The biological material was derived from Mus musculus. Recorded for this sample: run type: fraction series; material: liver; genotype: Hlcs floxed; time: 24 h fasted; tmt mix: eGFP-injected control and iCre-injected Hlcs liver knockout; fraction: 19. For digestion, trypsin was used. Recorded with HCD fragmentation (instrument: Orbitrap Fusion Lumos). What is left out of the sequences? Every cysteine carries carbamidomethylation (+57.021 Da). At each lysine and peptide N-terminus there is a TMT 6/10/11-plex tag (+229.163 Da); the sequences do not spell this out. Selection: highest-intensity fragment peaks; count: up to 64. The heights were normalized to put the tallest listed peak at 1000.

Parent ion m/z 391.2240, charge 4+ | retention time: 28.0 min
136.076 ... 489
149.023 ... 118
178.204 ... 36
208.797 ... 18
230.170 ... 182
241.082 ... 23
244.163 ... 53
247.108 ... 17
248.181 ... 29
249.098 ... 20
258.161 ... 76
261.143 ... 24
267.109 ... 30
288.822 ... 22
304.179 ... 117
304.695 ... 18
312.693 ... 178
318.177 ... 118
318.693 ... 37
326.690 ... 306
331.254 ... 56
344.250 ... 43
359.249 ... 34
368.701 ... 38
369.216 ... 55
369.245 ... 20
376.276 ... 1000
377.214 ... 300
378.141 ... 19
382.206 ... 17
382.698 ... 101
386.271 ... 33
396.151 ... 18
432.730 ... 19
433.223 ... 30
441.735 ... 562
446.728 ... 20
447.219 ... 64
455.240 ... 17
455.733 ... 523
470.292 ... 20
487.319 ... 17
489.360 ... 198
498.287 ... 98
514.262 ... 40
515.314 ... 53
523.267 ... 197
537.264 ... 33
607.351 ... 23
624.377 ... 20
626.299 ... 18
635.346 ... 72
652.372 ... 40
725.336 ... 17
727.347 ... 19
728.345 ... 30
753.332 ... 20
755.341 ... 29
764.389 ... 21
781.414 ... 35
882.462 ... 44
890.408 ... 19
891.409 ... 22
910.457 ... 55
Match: REHEEYLK
Posterior probability: 0.99
Also possible: -
Mods: only the fixed ones; Calculated monoisotopic mass: 1560.8666 Da; Mass error: +0.2 ppm; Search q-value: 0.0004; Taxon: Mus musculus; Observed mass: 1560.867 Da; Order not shown by the fragments: none
Ions assigned: 136.076 [immonium Y], 230.170 [cleaved tag], 249.098 [int. EH-H2O], 258.161 [b2²⁺], 261.143 [b4³⁺], 267.109 [int. EH], 318.177 [b3-NH3²⁺], 326.690 [b3²⁺], 359.249 [y1-NH3], 376.276 [y1], 378.141 [int. EHE-H2O], 382.206 [b4-H2O²⁺], 382.698 [b4-NH3²⁺], 386.271 [b1], 396.151 [int. EHE], 446.728 [b5-H2O²⁺], 447.219 [b5-NH3²⁺], 455.733 [b5²⁺], 487.319 [a2], 489.360 [y2], 498.287 [b2-NH3], 515.314 [b2], 537.264 [b6²⁺], 624.377 [a3], 635.346 [b3-NH3], 652.372 [b3], 764.389 [b4-NH3], 781.414 [b4], 882.462 [a5], 910.457 [b5]